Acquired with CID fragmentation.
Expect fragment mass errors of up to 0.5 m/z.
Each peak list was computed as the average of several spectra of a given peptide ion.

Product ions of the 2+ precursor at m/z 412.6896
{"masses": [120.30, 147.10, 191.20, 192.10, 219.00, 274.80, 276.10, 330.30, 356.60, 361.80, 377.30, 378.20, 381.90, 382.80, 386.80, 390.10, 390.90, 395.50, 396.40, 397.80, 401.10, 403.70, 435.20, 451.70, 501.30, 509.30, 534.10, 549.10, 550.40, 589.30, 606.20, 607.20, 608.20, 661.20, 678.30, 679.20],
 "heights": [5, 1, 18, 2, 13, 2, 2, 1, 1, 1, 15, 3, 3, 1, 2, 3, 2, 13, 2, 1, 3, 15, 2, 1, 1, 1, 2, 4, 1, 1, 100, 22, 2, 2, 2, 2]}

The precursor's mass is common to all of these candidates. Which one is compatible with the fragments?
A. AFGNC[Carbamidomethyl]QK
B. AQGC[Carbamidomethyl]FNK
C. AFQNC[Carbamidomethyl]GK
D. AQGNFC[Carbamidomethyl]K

A: AFGNC[Carbamidomethyl]QK.

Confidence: 0.99
Peak labels: 191.20 a2, 219.00 b2, 276.10 b3, 377.30 y6²⁺, 390.10 b4, 403.70 p-H2O²⁺, 549.10 y4, 606.20 y5, 607.20 y5 iso1